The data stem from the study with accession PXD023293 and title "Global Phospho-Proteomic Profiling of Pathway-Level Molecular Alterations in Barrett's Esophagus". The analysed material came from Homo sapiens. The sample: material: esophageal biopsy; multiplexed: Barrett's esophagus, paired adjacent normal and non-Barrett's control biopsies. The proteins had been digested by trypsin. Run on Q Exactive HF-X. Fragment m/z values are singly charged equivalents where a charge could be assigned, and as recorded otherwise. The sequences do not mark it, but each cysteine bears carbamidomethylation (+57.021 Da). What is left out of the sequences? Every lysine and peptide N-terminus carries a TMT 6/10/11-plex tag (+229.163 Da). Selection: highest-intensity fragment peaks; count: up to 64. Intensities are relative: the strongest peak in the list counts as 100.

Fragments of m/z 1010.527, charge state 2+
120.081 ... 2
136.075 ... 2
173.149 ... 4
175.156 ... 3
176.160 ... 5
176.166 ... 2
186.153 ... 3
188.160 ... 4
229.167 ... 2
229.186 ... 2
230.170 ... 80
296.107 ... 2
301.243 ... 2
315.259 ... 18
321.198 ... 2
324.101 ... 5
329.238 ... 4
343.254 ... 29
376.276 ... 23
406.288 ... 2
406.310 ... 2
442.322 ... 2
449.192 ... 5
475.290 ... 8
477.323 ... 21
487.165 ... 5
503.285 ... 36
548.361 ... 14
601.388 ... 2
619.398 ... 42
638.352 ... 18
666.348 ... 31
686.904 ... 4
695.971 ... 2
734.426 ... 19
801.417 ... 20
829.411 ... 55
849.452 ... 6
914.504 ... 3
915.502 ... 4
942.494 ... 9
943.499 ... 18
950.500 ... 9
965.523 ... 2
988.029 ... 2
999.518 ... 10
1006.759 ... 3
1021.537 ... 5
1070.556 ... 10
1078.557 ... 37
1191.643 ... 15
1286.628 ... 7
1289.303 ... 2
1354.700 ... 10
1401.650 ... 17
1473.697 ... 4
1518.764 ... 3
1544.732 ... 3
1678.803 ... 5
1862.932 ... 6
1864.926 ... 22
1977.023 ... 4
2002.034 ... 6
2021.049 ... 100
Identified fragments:
ion	m/z
y1	376.276
y2	477.323
y3	548.361
y4	619.398
y5	734.426
y6	849.452
y7	950.500
y8	1021.537
y9	1078.557
y10	1191.643
y11	1354.700
b1	343.254
b2	503.285
b3	666.348
b4	829.411
b5	942.494
b6	999.518
b7	1070.556
b9	1286.628
b10	1401.650
y4-H2O	601.388
a1	315.259
a2	475.290
a3	638.352
a4	801.417
a5	914.504
internal-CY-CO	296.107
internal-CY	324.101
internal-CYY	487.165
immonium Y	136.075
tag ion	230.170
Candidates, best first:
- LCYYIGATDDAATK | almost certain, 99%
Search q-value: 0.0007
Protein: Mesencephalic astrocyte-derived neurotrophic factor (MANF, P55145)
Measured neutral mass: 2019.039 Da